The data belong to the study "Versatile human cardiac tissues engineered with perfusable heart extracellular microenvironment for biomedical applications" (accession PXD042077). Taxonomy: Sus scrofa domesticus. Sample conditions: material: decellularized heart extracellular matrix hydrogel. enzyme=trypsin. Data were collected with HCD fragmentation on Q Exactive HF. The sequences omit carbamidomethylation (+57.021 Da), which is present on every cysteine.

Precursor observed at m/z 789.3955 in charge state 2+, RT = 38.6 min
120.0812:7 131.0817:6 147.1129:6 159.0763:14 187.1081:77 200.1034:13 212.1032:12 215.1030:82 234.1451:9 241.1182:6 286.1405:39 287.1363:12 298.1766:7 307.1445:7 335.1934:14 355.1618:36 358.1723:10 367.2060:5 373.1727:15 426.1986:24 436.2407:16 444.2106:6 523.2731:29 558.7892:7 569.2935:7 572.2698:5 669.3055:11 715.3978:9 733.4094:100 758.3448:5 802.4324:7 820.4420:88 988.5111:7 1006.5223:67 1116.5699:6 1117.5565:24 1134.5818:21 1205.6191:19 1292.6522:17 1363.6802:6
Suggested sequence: DVASAQWSPLSTTSK
Estimated probability: 0.99
Modifications: none
Calculated monoisotopic mass: 1576.7733 Da
Cleavages seen: 12 of 14
Peak identities: 131.0817 [internal AS-CO], 147.1129 [y1+], 159.0763 [internal AS], 187.1081 [a2+], 200.1034 [internal AQ], 215.1030 [b2+], 234.1451 [y2+], 286.1405 [b3+], 287.1363 [internal SAQ], 298.1766 [internal SPL], 335.1934 [y3+], 355.1618 [b4-H2O+], 358.1723 [internal ASAQ], 367.2060 [y7++], 373.1727 [b4+], 426.1986 [b5-H2O+], 436.2407 [y4+], 444.2106 [b5+], 523.2731 [y5+], 558.7892 [y10-H2O++], 572.2698 [b6+], 715.3978 [y7-H2O+], 733.4094 [y7+], 758.3448 [b7+], 802.4324 [y8-H2O+], 820.4420 [y8+], 988.5111 [y9-H2O+], 1006.5223 [y9+], 1116.5699 [y10-H2O+], 1117.5565 [y10-NH3+], 1134.5818 [y10+], 1205.6191 [y11+], 1292.6522 [y12+], 1363.6802 [y13+]